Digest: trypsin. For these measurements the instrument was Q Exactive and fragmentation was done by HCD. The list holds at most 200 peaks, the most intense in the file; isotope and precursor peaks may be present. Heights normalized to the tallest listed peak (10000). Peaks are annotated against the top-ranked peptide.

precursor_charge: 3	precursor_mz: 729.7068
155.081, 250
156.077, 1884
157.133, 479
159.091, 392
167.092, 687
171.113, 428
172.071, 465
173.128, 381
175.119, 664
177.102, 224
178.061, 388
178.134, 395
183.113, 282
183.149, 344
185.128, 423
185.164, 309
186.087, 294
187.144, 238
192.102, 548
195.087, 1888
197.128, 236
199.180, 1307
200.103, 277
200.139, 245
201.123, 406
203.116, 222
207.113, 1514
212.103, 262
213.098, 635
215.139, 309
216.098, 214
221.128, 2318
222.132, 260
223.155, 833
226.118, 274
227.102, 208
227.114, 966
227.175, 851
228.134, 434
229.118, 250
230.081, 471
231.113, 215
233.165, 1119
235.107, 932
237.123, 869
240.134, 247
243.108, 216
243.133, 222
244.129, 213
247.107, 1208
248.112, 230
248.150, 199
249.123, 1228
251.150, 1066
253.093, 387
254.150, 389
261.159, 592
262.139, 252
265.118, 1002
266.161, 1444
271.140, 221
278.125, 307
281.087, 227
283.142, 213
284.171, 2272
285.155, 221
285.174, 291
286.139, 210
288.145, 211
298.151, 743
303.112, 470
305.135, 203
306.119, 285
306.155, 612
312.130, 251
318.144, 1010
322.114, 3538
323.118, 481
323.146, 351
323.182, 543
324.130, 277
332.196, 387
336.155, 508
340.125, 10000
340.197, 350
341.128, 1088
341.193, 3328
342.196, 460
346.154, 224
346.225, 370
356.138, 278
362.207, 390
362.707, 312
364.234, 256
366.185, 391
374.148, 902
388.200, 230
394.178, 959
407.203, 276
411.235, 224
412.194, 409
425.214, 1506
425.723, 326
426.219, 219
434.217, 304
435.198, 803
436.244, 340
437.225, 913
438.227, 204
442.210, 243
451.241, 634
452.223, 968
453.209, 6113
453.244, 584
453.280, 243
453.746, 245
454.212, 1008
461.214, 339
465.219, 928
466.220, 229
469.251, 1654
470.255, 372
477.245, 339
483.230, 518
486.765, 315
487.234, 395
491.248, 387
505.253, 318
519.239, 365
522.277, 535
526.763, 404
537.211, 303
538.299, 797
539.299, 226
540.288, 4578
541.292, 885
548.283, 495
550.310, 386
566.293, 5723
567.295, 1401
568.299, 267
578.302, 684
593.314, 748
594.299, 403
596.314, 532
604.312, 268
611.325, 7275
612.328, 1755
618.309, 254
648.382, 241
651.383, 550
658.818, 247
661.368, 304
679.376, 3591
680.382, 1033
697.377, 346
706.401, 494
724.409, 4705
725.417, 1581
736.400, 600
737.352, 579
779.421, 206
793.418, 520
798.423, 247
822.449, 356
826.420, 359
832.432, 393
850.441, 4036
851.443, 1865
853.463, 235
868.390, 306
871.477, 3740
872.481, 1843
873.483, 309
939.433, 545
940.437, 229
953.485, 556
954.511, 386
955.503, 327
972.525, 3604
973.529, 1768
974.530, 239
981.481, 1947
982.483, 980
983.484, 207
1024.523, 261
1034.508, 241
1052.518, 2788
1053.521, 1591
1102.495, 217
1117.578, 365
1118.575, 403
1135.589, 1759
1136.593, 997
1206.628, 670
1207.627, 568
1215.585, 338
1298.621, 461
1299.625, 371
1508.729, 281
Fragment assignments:
internal LA-CO 157.133
internal GH-CO 167.092
internal IG 171.113
internal GGG 172.071
internal LA 185.128
internal QG 186.087
internal GH 195.087
internal IL-CO 199.180
internal AQ 200.103
internal AY-CO 207.113
internal TF-CO 221.128
internal TF-CO 13C 222.132
internal HI-CO 223.155
internal IL 227.175
internal IGG 228.134
internal TF-H2O 231.113
internal FL-CO 233.165
internal AY 235.107
internal YT-CO 237.123
internal YT-H2O 247.107
internal YT-H2O 13C 248.112
internal TF 249.123
internal HI 251.150
internal DH 253.093
internal FL 261.159
internal YT 265.118
y2-H2O 266.161
internal AAQ 271.140
y2 284.171
internal IGGG 285.155
y2 13C 285.174
internal GGGM 303.112
a3 312.130
internal AYT-H2O 318.144
b3-H2O 322.114
b3-H2O 13C 323.118
internal QGH 323.146
y3-H2O 323.182
internal FLA 332.196
internal AYT 336.155
b3 340.125
b3 13C 341.128
y3 341.193
y3 13C 342.196
internal TFL 362.207
internal HIL 364.234
a4 425.214
b9 2+ 425.723
a4 13C 426.219
b4-H2O 435.198
y8 2+ 436.244
y4-H2O 451.241
y4-NH3 452.223
b4 453.209
y4 469.251
y4 13C 470.255
y9 2+ 486.765
b10 2+ 491.248
b11 2+ 526.763
a5 538.299
a5 13C 539.299
y5 540.288
y5 13C 541.292
b5-H2O 548.283
b5 566.293
b5 13C 567.295
b5 13C2 568.299
y6-NH3 594.299
y6 611.325
y6 13C 612.328
a6 651.383
b13 2+ 658.818
b6-H2O 661.368
b6 679.376
b6 13C 680.382
y7 724.409
y7 13C 725.417
b7 736.400
b8 793.418
a9 822.449
b9-H2O 832.432
b9 850.441
b9 13C 851.443
y8 871.477
y8 13C 872.481
y8 13C2 873.483
a10 953.485
y9-H2O 954.511
y9-NH3 955.503
y9 972.525
y9 13C 973.529
y9 13C2 974.530
b10 981.481
b10 13C 982.483
b10 13C2 983.484
a11 1024.523
b11-H2O 1034.508
b11 1052.518
b11 13C 1053.521
y10-H2O 1117.578
y10-H2O 13C 1118.575
y10 1135.589
y10 13C 1136.593
y11 1206.628
y11 13C 1207.627
b12 1215.585
b13-H2O 1298.621
b13-H2O 13C 1299.625
y15 1508.729
Peptide matches:
1. SDHILIGGGMAYTFLAAQGHK	0.99
PTMs: none
Precursor mass error: +2.0 ppm
Matched intensity: 79%
Backbone bonds with an ion: 17 of 20
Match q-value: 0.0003
Order not shown by the fragments: S1-H3, H20-K21